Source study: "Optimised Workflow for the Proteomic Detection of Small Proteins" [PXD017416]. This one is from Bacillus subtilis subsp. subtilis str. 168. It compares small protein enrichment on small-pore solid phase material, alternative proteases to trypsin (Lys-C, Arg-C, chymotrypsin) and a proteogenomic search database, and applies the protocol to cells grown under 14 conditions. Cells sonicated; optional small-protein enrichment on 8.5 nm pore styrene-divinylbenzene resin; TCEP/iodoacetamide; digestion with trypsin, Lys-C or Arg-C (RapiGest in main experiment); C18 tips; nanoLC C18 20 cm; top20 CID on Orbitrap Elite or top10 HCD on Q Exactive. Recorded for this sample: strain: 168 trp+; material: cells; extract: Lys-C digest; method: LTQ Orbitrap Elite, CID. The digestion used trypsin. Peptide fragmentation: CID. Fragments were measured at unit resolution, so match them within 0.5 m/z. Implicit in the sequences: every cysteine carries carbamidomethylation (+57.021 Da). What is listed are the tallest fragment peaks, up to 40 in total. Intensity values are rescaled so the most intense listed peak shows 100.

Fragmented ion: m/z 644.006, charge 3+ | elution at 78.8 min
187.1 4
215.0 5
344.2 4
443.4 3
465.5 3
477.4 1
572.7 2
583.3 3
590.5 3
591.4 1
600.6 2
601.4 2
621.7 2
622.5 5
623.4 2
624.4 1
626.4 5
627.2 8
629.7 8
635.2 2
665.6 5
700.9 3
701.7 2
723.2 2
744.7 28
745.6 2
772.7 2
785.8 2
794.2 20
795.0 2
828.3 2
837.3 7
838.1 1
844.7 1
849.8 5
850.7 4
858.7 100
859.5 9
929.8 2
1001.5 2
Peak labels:
y5: 590.5
y8(2+) +PAK[+43.0058]: 465.5
y11(2+) +ERD: 665.6
y12(2+) +A: 700.9
y13(2+) +S: 744.7
y14(2+) +V: 794.2
y15(2+) +E: 858.7
b2 +TI: 215.0
b3 +E: 344.2
b4 +V: 443.4
b9: 1001.5
b6-H2O: 583.3
y5 M+1: 591.4
Suggested sequence: TIEVSAERDPAK[+43.0058]LSWGK (confidence 0.80)
Observed mass: 1928.996 Da